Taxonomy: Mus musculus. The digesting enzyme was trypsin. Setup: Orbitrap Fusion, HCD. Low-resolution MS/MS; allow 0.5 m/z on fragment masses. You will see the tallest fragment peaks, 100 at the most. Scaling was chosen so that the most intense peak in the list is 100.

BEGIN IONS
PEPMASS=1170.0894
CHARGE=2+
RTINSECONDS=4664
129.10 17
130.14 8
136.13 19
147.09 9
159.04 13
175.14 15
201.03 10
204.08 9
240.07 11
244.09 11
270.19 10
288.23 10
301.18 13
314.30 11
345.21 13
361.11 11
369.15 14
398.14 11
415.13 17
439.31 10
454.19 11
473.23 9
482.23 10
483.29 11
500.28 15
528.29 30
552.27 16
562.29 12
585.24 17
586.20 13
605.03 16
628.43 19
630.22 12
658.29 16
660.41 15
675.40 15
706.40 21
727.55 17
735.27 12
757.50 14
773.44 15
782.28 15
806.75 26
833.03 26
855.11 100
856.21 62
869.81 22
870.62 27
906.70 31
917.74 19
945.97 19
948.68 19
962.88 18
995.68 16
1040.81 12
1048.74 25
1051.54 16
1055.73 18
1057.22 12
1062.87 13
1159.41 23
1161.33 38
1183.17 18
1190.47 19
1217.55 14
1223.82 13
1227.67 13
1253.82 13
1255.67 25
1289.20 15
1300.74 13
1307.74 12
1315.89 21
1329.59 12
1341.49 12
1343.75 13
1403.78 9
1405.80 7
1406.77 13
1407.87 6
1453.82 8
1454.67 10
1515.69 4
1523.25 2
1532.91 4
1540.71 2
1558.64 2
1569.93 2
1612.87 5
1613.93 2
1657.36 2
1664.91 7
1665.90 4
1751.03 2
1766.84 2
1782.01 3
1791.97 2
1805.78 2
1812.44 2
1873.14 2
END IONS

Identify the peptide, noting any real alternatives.
NEGNIFPNPEATFVKEITYR
P(correct): 99%
Close rivals: n/a

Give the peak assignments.
precursor-H2O(2+) at 1161.33; y15(2+) at 906.70; b5 at 528.29; y14(2+) at 833.03; y18(2+) at 1048.74; immonium Y at 136.13; y8 at 1055.73; b4 at 415.13; y12(2+) at 727.55; b6-NH3 at 658.29; y4 at 552.27; a5 at 500.28; y1 at 175.14; b6 at 675.40; y10 at 1227.67; b3 at 301.18; b4-NH3 at 398.14; b2 at 244.09; y3 at 439.31; y12 at 1453.82; y14 at 1664.91; y14+i at 1665.90

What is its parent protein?
FACT complex subunit SPT16 (Supt16h, Q920B9), residues 582 to 601 (shared; other genes: 1).